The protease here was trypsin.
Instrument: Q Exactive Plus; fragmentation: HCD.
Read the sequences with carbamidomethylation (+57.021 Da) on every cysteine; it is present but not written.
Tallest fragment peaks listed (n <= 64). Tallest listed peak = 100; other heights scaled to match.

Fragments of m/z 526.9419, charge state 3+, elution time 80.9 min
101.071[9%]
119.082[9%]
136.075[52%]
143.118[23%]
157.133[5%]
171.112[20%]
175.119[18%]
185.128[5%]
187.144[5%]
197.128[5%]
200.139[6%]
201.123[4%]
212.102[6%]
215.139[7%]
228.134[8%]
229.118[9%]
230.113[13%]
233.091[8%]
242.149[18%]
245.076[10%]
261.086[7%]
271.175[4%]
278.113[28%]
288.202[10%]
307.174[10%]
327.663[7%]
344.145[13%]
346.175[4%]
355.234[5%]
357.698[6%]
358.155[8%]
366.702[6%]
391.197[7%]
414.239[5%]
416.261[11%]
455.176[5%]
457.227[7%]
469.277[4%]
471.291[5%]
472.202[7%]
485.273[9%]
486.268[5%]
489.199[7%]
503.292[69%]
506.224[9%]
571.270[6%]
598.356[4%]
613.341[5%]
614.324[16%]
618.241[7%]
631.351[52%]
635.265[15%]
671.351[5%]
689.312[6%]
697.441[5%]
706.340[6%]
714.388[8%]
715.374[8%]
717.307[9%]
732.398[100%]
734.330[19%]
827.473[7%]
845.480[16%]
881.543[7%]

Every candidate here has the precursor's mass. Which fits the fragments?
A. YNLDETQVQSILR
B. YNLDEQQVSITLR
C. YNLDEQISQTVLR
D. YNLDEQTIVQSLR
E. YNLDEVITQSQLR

(E)
Looking at matched b and y ions, we get 6 for A, 6 for B, 6 for C, 7 for D and 13 for E.

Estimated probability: 99%
Peaks accounted for: y1+ 175.119; y2+ 288.202; y3+ 416.261; y4+ 503.292; y5+ 631.351; y6+ 732.398; y6++ 366.702; y7+ 845.480; b2+ 278.113; b3+ 391.197; b4+ 506.224; b5+ 635.265; b6+ 734.330; y2-NH3+ 271.175; y4-NH3+ 486.268; y5-H2O+ 613.341; y5-NH3+ 614.324; y5-H2O++ 307.174; y6-H2O+ 714.388; y6-NH3+ 715.374; y6-H2O++ 357.698; y7-H2O+ 827.473; y7-H2O++ 414.239; b2-NH3+ 261.086; b4-NH3+ 489.199; b5-NH3+ 618.241; b6-NH3+ 717.307; a6+ 706.340; internal IT-CO 187.144; internal IT-H2O 197.128; internal NL-CO 200.139; internal LD-CO 201.123; internal TQ-H2O 212.102; internal IT 215.139; internal NL 228.134; internal LD 229.118; internal TQ 230.113; internal QL 242.149; internal DE 245.076; internal DEV 344.145; internal LDEV 457.227; internal NLDE 472.202; imm(Q) 101.071; imm(Y) 136.075